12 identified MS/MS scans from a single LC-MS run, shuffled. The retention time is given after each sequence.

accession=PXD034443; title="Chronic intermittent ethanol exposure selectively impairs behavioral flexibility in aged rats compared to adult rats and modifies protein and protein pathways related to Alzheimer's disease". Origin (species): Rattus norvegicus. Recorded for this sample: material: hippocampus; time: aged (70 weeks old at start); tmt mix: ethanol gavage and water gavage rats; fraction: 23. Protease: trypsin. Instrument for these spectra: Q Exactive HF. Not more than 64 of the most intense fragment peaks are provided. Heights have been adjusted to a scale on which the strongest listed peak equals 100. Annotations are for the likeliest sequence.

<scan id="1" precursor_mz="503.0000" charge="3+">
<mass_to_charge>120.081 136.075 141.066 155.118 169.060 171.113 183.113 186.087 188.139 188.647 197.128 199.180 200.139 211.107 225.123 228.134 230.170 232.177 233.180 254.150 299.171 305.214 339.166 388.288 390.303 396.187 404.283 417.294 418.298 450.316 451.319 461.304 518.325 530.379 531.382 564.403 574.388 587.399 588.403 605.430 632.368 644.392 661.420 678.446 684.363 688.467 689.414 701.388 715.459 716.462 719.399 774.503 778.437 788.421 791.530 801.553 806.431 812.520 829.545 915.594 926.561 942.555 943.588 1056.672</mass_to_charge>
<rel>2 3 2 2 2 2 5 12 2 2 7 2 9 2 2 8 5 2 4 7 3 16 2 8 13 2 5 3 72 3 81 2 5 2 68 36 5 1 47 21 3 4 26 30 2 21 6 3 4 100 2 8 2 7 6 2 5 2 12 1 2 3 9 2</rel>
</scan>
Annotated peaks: y1 +K[TMTpro] at 451.319 | y2 +L at 564.403 | y3 +N at 678.446 | y4 +L at 791.530 | b1 +[TMTpro]-L at 418.298 | b2 +I at 531.382 | b3 +G at 588.403 | b4 +Q at 716.462 | b5 +L at 829.545 | b6 +N at 943.588 | b7 +L at 1056.672 | y3-NH3 at 661.420 | y4-NH3 at 774.503 | b5-NH3 at 812.520 | b6-NH3 at 926.561 | a1 at 390.303 | a4 at 688.467 | a5 at 801.553 | a6 at 915.594 | internal IG at 171.113 | internal GQ at 186.087 | internal LN-CO at 200.139 | internal LN at 228.134 | internal IGQ at 299.171 | intact tag at 305.214
Sequences that fit:
1. [TMTpro]-LIGQLNLK[TMTpro] - 99%
Retention time: 78.0 min

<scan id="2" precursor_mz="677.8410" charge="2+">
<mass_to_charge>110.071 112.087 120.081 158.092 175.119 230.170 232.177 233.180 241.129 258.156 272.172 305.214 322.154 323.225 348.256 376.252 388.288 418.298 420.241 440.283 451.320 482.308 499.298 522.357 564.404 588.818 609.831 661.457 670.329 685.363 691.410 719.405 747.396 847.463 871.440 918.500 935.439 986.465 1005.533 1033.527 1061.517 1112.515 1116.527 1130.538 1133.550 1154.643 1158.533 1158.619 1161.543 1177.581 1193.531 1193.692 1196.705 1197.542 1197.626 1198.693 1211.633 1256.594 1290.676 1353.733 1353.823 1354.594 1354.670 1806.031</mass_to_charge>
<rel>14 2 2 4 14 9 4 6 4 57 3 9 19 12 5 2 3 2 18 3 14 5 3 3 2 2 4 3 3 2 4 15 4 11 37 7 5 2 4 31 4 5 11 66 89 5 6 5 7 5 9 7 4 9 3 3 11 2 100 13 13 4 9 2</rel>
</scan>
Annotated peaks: y1 +R at 175.119 | y2 +M[Oxidation] at 322.154 | y7 at 935.439 | b1 +[TMTpro]-D at 420.241 | b3 +WL at 719.405 | b4 +Q at 847.463 | b5 +A at 918.500 | b6 +D at 1033.527 | y1-NH3 at 158.092 | y2-CH4SO at 258.156 | y6-CH4SO at 685.363 | y7-CH4SO at 871.440 | a3 at 691.410 | a6 at 1005.533 | p at 1354.670 | imm(R-NH3) at 112.087 | intact tag at 305.214
Sequences that fit:
1. [TMTpro]-DWLQADM[Oxidation]R - 99%
Retention time: 51.9 min

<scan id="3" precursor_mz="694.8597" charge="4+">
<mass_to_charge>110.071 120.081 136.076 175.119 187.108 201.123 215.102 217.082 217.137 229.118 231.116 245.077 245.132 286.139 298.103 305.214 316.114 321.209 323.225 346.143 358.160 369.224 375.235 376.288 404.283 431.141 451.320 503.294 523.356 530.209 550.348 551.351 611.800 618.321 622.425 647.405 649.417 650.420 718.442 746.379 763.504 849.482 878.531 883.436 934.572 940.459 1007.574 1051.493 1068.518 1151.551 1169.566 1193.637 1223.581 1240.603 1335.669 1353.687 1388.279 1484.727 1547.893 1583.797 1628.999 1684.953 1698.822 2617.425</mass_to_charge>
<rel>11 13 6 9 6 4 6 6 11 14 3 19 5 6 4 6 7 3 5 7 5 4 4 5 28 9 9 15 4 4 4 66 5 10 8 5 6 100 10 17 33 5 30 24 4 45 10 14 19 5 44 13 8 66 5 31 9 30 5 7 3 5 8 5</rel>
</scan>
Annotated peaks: y1 +R at 175.119 | y3 +SI at 375.235 | y4 +Q at 503.294 | y5 +D at 618.321 | y6 +Q at 746.379 | y7 +H at 883.436 | y8 +G at 940.459 | y9 +Q at 1068.518 | y10 +T at 1169.566 | y11 +A at 1240.603 | y12 +I at 1353.687 | y13 +M at 1484.727 | y14 +V at 1583.797 | y15 +D at 1698.822 | b1 +[TMTpro]-V at 404.283 | b2 +F at 551.351 | b3 +V at 650.420 | b4 +L at 763.504 | b5 +D at 878.531 | b6 +E at 1007.574 | b8 +AD at 1193.637 | y9-NH3 at 1051.493 | y10-H2O at 1151.551 | y11-NH3 at 1223.581 | y11-H2O++ at 611.800 | y12-H2O at 1335.669 | a1 at 376.288 | a2 at 523.356 | a3 at 622.425 | internal DV-CO at 187.108 | internal SI at 201.123 | internal DV at 215.102 | internal DE-CO at 217.082 | internal MI-CO at 217.137 | internal LD at 229.118 | internal VM at 231.116 | internal DE at 245.077 | internal MI at 245.132 | internal ADV at 286.139 | internal DEA-H2O at 298.103 | internal DEA at 316.114 | internal DVM at 346.143 | internal LDE at 358.160 | internal DEAD at 431.141 | imm(H) at 110.071 | imm(F) at 120.081 | intact tag at 305.214
Sequences that fit:
1. [TMTpro]-VFVLDEADVMIATQGHQDQSIR - 99%
Retention time: 85.6 min

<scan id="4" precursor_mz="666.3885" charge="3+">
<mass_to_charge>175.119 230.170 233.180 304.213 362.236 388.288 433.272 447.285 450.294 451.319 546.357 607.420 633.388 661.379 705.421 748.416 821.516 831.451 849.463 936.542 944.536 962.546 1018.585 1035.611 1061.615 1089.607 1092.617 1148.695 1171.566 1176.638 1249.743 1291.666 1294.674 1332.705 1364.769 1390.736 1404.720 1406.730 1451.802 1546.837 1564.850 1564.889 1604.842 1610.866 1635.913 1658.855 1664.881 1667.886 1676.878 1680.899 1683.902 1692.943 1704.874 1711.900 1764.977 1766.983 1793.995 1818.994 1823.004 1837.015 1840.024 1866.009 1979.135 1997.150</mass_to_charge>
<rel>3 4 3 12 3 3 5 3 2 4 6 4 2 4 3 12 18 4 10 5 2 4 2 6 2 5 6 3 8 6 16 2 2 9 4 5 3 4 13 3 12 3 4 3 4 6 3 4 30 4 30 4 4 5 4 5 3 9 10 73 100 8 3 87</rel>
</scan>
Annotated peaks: y1 +K[TMTpro] at 451.319 | y2 +R at 607.420 | y2++ at 304.213 | y4 +VD at 821.516 | y5 +D at 936.542 | y6 +V at 1035.611 | y7 +I at 1148.695 | y8 +T at 1249.743 | y9 +D at 1364.769 | y10 +S at 1451.802 | y11 +I at 1564.889 | y12 +A at 1635.913 | b1 +[TMTpro]-G at 362.236 | b2 +A at 433.272 | b3 +I at 546.357 | b4 +S at 633.388 | b5 +D at 748.416 | b6 +T at 849.463 | b7 +I at 962.546 | b8 +V at 1061.615 | b9 +D at 1176.638 | b11 +VD at 1390.736 | b12 +R at 1546.837 | y3-NH3 at 705.421 | y6-NH3 at 1018.585 | b6-H2O at 831.451 | b7-H2O at 944.536 | p at 1997.150
Sequences that fit:
1. [TMTpro]-GAISDTIVDVDRK[TMTpro] - 99%
Retention time: 57.4 min

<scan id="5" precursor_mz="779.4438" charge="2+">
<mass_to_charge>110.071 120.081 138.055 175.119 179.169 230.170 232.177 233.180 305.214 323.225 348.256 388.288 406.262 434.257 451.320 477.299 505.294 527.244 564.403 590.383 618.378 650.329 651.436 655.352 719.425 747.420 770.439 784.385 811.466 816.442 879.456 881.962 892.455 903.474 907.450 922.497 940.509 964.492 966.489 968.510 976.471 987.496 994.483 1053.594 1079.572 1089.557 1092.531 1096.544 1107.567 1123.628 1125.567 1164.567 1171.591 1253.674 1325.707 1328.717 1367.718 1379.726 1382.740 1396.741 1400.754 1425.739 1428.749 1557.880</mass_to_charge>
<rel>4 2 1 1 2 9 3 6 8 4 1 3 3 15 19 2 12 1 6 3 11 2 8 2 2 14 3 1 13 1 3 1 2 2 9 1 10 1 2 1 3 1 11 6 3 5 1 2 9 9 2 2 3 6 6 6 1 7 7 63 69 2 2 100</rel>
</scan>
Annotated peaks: y1 +K[TMTpro] at 451.320 | y2 +L at 564.403 | y3 +S at 651.436 | y4 +C[Carbamidomethyl] at 811.466 | y5 +E at 940.509 | y6 +L at 1053.594 | b1 +[TMTpro]-E at 434.257 | b2 +A at 505.294 | b3 +L at 618.378 | b4 +E at 747.420 | b5 +C[Carbamidomethyl] at 907.450 | b6 +S at 994.483 | b7 +L at 1107.567 | y5-H2O at 922.497 | b6-H2O at 976.471 | b7-H2O at 1089.557 | a1 at 406.262 | a2 at 477.299 | a3 at 590.383 | a4 at 719.425 | a5 at 879.456 | a6 at 966.489 | a7 at 1079.572 | p-H2O++ at 770.439 | p at 1557.880 | intact tag at 305.214
Sequences that fit:
1. [TMTpro]-EALEC[Carbamidomethyl]SLK[TMTpro] - 99%
Retention time: 54.3 min

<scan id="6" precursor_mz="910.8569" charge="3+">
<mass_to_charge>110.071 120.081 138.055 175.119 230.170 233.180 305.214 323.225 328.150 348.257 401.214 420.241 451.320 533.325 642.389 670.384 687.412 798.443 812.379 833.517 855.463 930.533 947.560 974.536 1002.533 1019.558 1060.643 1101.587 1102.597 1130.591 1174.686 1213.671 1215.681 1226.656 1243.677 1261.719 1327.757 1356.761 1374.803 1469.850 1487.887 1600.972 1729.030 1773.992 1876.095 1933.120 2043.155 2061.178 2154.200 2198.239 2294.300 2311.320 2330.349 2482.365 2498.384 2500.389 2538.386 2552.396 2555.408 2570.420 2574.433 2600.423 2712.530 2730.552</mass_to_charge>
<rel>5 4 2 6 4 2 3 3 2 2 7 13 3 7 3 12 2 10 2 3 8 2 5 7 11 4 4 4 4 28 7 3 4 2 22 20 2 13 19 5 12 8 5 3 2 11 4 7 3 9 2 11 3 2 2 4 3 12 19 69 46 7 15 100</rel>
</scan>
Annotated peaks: y1 +R at 175.119 | y3 +PE at 401.214 | y4 +K[TMTpro] at 833.517 | y5 +N at 947.560 | y6 +L at 1060.643 | y7 +N at 1174.686 | y8 +S at 1261.719 | y9 +L at 1374.803 | y10 +L at 1487.887 | y11 +L at 1600.972 | y12 +Q at 1729.030 | y13 +F at 1876.095 | y14 +G at 1933.120 | y15 +Q at 2061.178 | y16 +H at 2198.239 | y17 +L at 2311.320 | b1 +[TMTpro]-D at 420.241 | b2 +L at 533.325 | b3 +H at 670.384 | b4 +Q at 798.443 | b5 +G at 855.463 | b6 +F at 1002.533 | b7 +Q at 1130.591 | b8 +L at 1243.677 | b9 +L at 1356.761 | b10 +L at 1469.850 | b15 at 2330.349 | y5-NH3 at 930.533 | y15-H2O at 2043.155 | y17-NH3 at 2294.300 | b8-NH3 at 1226.656 | a3 at 642.389 | a6 at 974.536 | a7 at 1102.597 | a8 at 1215.681 | p at 2730.552 | imm(H) at 110.071 | imm(F) at 120.081 | intact tag at 305.214
Sequences that fit:
1. [TMTpro]-DLHQGFQLLLSNLNK[TMTpro]PER - 99%
Retention time: 80.8 min

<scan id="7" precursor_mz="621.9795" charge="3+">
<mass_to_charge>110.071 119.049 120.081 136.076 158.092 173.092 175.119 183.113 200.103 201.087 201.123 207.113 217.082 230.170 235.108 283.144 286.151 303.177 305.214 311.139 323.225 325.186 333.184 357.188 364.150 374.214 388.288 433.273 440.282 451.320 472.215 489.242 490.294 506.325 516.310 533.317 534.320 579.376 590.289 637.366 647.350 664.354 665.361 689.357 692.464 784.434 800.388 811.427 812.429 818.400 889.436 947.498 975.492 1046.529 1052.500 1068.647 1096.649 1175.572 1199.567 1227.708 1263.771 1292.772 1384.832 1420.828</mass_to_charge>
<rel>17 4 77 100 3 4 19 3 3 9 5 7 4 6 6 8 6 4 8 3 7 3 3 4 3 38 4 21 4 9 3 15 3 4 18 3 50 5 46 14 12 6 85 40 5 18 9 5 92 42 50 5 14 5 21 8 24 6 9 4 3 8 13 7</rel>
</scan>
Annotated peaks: y1 +R at 175.119 | y2 +Q at 303.177 | y3 +A at 374.214 | y4 +D at 489.242 | y5 +T at 590.289 | y6 +V at 689.357 | y7 +E at 818.400 | y8 +A at 889.436 | y9 +Y at 1052.500 | y10 +F at 1199.567 | b1 +[TMTpro]-Q at 433.273 | b2 +T at 534.320 | b3 +M at 665.361 | b4 +F at 812.429 | b5 +Y at 975.492 | b6 +A at 1046.529 | b7 +E at 1175.572 | y1-NH3 at 158.092 | y2-NH3 at 286.151 | y3-NH3 at 357.188 | y4-NH3 at 472.215 | y7-H2O at 800.388 | b2-H2O at 516.310 | b3-H2O at 647.350 | a2 at 506.325 | a3 at 637.366 | a4 at 784.434 | a5 at 947.498 | internal AE-CO at 173.092 | internal VT-H2O at 183.113 | internal AQ at 200.103 | internal AE at 201.087 | internal VT at 201.123 | internal YA-CO at 207.113 | internal TD at 217.082 | internal YA at 235.108 | internal FY-CO at 283.144 | internal FY at 311.139 | internal YAE at 364.150 | imm(F) at 120.081 | imm(Y) at 136.076 | intact tag at 305.214
Sequences that fit:
1. [TMTpro]-QTMFYAEVTDAQR - 99%
Retention time: 62.7 min

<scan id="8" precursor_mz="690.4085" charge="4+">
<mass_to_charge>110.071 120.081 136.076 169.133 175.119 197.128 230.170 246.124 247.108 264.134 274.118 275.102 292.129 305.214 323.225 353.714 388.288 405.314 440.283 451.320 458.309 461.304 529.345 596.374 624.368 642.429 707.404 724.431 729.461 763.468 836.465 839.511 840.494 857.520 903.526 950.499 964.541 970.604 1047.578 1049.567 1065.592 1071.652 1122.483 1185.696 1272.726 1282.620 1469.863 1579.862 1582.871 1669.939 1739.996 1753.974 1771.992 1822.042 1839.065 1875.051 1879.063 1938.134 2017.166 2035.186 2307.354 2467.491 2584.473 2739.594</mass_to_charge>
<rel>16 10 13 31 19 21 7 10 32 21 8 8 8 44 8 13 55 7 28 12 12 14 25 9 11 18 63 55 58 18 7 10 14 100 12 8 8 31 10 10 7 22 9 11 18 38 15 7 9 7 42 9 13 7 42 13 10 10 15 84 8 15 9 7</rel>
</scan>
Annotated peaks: y1 +R at 175.119 | y4 +AIV at 458.309 | y5 +A at 529.345 | y6 +L at 642.429 | y7 +S at 729.461 | y8 +Q at 857.520 | y9 +I at 970.604 | y10 +T at 1071.652 | y11 +N at 1185.696 | y12 +S at 1272.726 | y8-H2O at 839.511 | y8-NH3 at 840.494 | b7-NH3 at 1469.863 | b10-NH3 at 1771.992 | imm(Y) at 136.076 | intact tag at 305.214
Sequences that fit:
1. [TMTpro]-QYK[TMTpro]PVVYSNTIQSLAAIVR - 99%
Retention time: 73.0 min

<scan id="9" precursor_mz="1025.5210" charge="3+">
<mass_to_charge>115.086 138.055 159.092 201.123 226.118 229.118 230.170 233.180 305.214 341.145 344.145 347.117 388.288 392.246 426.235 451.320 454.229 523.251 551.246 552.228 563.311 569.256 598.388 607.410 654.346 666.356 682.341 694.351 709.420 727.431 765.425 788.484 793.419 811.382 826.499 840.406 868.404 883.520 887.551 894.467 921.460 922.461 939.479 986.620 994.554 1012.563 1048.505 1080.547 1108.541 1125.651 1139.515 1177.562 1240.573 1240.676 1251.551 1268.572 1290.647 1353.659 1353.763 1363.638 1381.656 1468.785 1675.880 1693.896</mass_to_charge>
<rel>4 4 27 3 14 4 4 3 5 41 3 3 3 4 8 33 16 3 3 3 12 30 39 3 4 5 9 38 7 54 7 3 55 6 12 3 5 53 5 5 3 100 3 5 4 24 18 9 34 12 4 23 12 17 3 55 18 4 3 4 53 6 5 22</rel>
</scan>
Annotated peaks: y1 +K[TMTpro] at 451.320 | y2 +F at 598.388 | y3 +E at 727.431 | y4 +V at 826.499 | y5 +G at 883.520 | y6 +E at 1012.563 | y7 +L at 1125.651 | y8 +D at 1240.676 | y9 +I at 1353.763 | y10 +D at 1468.785 | y12 +PQ at 1693.896 | b1 +[TMTpro]-S at 392.246 | b3 +GN at 563.311 | b4 +M at 694.351 | b5 +V at 793.419 | b6 +E at 922.461 | b7 +W at 1108.541 | b8 +C[Carbamidomethyl] at 1268.572 | b9 +L at 1381.656 | y3-H2O at 709.420 | y6-H2O at 994.554 | y12-H2O at 1675.880 | b8-NH3 at 1251.551 | b9-H2O at 1363.638 | a4 at 666.356 | a5 at 765.425 | a6 at 894.467 | a7 at 1080.547 | a8 at 1240.573 | a9 at 1353.659 | internal VE-CO at 201.123 | internal PQ at 226.118 | internal VE at 229.118 | internal PQD at 341.145 | internal DID at 344.145 | internal WC[Carbamidomethyl] at 347.117 | internal LPQD at 454.229 | internal PQDID at 569.256 | internal PQDIDL at 682.341 | imm(W) at 159.092 | intact tag at 305.214
Sequences that fit:
1. [TMTpro]-SGNMVEWC[Carbamidomethyl]LPQDIDLEGVEFK[TMTpro] - 99%
Retention time: 98.6 min

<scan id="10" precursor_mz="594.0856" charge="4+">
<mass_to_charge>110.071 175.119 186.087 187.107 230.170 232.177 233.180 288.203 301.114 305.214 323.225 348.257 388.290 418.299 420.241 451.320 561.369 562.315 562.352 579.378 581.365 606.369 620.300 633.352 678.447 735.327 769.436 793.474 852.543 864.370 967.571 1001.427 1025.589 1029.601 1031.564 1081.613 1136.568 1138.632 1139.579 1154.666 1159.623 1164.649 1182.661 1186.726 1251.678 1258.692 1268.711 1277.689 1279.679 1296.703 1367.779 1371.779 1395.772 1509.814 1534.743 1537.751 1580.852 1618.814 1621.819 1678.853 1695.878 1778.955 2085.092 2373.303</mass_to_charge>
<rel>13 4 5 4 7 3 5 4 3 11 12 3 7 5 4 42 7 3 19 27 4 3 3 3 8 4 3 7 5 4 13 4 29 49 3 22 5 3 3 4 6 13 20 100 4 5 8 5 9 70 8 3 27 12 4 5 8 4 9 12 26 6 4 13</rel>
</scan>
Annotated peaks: y1 +K[TMTpro] at 451.320 | y2 +Q at 579.378 | y3 +V at 678.447 | y4 +D at 793.474 | b1 +[TMTpro]-D at 420.241 | b2 +K[TMTpro] at 852.543 | b3 +D at 967.571 | b4 +N at 1081.613 | b5 +T at 1182.661 | b6 +N at 1296.703 | b7 +V at 1395.772 | b8 +N at 1509.814 | b9 +A at 1580.852 | b10 +D at 1695.878 | y2-H2O at 561.369 | y2-NH3 at 562.352 | b5-H2O at 1164.649 | b6-NH3 at 1279.679 | b10-NH3 at 1678.853 | a5 at 1154.666 | a6 at 1268.711 | a7 at 1367.779 | p at 2373.303 | internal NA at 186.087 | internal NAD at 301.114 | intact tag at 305.214
Sequences that fit:
1. [TMTpro]-DK[TMTpro]DNTNVNADVQK[TMTpro] - 99%
Retention time: 37.3 min

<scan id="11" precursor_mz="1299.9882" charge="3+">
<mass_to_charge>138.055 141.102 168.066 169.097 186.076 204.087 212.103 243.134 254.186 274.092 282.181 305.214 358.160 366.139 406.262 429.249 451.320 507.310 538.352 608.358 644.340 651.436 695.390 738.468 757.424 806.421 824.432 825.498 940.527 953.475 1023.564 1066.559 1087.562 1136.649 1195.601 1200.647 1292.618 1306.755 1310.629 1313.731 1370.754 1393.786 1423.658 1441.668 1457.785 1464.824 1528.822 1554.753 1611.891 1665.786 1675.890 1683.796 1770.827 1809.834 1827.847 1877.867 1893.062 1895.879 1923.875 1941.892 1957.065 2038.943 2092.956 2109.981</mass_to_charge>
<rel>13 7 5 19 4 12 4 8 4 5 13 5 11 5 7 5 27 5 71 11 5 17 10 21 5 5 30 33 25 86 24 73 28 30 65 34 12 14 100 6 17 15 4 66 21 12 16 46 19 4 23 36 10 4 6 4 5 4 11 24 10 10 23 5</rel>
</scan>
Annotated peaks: y1 +K[TMTpro] at 451.320 | y2 +S at 538.352 | y3 +I at 651.436 | y4 +S at 738.468 | y5 +S at 825.498 | y6 +D at 940.527 | y7 +M[Oxidation] at 1087.562 | y8 +I at 1200.647 | y9 +I at 1313.731 | y10 +G at 1370.754 | y11 +S at 1457.785 | y12 +A at 1528.822 | y13 +F at 1675.890 | y16 +PAI at 1957.065 | b1 +[TMTpro]-T at 406.262 | b2 +T at 507.310 | b3 +T at 608.358 | b4 +S at 695.390 | b5 +E at 824.432 | b6 +E at 953.475 | b7 +L at 1066.559 | b8 +E at 1195.601 | b9 +D at 1310.629 | b10 +M at 1441.668 | b11 +L at 1554.753 | b12 +E at 1683.796 | b13 +S at 1770.827 | b14 +G at 1827.847 | b15 +N at 1941.892 | b16 +P at 2038.943 | b17 +A at 2109.981 | y7-CH4SO at 1023.564 | y8-CH4SO at 1136.649 | y10-CH4SO at 1306.755 | y11-CH4SO at 1393.786 | y12-CH4SO at 1464.824 | y13-CH4SO at 1611.891 | y16-CH4SO at 1893.062 | b5-H2O at 806.421 | b9-H2O at 1292.618 | b10-H2O at 1423.658 | b12-H2O at 1665.786 | b14-H2O at 1809.834 | b15-H2O at 1923.875 | b17-NH3 at 2092.956 | internal PA-CO at 141.102 | internal PA at 169.097 | internal NP at 212.103 | internal EL at 243.134 | internal PAI at 282.181 | internal LED at 358.160 | internal PAIF at 429.249 | intact tag at 305.214
Sequences that fit:
1. [TMTpro]-TTTSEELEDMLESGNPAIFASGIIM[Oxidation]DSSISK[TMTpro] - 99%
Retention time: 104.8 min

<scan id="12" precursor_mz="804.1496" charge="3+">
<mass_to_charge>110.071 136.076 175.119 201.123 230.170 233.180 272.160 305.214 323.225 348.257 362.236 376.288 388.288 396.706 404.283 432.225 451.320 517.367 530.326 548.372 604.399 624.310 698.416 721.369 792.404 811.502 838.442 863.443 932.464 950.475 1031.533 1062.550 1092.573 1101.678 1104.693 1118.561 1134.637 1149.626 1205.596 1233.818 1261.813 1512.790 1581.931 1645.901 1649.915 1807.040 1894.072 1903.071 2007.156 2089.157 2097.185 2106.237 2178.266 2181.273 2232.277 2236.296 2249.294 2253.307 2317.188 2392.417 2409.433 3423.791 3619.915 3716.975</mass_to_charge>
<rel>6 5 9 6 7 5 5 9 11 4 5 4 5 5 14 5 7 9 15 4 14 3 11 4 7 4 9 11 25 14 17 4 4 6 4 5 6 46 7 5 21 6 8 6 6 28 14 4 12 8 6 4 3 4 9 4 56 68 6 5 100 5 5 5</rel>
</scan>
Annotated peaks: y1 +R at 175.119 | y5 at 624.310 | y7 +TL at 838.442 | y10 +PTI at 1149.626 | y11 +K[TMTpro] at 1581.931 | y13 +PQ at 1807.040 | y14 +S at 1894.072 | y15 +L at 2007.156 | b1 +[TMTpro]-V at 404.283 | b2 +L at 517.367 | b3 +S at 604.399 | b6 +PQK[TMTpro] at 1261.813 | b5-H2O at 811.502 | a1 at 376.288 | a6 at 1233.818 | internal LSA at 272.160 | imm(Y) at 136.076 | intact tag at 305.214
Sequences that fit:
1. [TMTpro]-VLSPQK[TMTpro]PTITLSAYQR - 99%
Retention time: 66.7 min